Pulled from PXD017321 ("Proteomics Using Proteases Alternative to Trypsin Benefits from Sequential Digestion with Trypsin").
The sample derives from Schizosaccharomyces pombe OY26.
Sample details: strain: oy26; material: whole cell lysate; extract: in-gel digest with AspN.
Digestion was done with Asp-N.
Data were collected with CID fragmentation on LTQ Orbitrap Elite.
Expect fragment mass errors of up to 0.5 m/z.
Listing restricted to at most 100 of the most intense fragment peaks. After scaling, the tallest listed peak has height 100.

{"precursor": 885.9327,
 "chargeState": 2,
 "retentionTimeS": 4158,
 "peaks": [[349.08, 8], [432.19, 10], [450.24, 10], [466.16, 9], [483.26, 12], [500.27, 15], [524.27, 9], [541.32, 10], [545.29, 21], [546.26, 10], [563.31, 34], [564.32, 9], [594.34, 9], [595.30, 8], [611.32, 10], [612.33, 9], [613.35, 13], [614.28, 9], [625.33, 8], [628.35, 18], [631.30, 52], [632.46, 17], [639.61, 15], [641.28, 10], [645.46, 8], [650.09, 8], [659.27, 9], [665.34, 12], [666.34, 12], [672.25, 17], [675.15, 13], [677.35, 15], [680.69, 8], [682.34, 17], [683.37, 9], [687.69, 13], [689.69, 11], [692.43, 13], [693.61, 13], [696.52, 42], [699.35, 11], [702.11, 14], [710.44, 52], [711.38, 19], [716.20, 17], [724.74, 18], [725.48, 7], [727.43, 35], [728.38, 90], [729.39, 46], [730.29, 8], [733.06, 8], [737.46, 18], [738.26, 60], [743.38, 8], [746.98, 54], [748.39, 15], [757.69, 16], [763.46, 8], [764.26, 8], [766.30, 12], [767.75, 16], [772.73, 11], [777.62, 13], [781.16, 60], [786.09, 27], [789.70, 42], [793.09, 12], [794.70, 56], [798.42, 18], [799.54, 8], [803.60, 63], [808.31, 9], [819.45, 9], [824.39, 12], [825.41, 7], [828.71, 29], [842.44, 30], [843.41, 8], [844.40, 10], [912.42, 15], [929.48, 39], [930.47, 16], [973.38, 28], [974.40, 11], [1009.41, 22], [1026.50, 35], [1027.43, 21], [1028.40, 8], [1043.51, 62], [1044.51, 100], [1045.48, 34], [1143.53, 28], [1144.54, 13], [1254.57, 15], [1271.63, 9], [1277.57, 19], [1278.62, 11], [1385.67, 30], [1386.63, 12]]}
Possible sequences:
1. DAAKNQVAMNPHNTIF 99%
Modified residues: none; Chemical formula: C76H119N23O24S; Theoretical neutral mass: 1769.8519 Da; Precursor error: -0.6 ppm; Bond coverage: 13 of 15; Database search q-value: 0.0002; Neutral mass: 1769.851 Da; Order not fixed by the main ion series: D1-A2, A3-K4
Peak annotations: b(5)-NH3 = 483.26; b(5) = 500.27; b(6)-NH3 = 611.32; y(5)-H2O = 613.35; b(6) = 628.35; y(5) = 631.30; y(5) isotope = 632.46; b(13)++ = 696.52; a(7) = 699.35; b(7)-NH3 or y(6)-H2O = 710.44; b(7) = 727.43; y(6) = 728.38; y(6) isotope = 729.39; b(14)++ = 746.98; y(14)++ = 793.09; b(8) = 798.42; b(8) isotope = 799.54; b(15)++ = 803.60; y(7)-H2O = 824.39; y(7) = 842.44; y(7) isotope = 843.41; b(9)-NH3 = 912.42; b(9) = 929.48; b(9) isotope = 930.47; y(8) = 973.38; y(8) isotope = 974.40; b(10)-NH3 or y(9)-H2O = 1026.50; b(10) = 1043.51; y(9) = 1044.51; y(9) isotope = 1045.48; y(10) = 1143.53; y(10) isotope = 1144.54; y(11)-NH3 = 1254.57; y(11) = 1271.63; b(12) = 1277.57; b(12) isotope = 1278.62; y(12) = 1385.67; y(12) isotope = 1386.63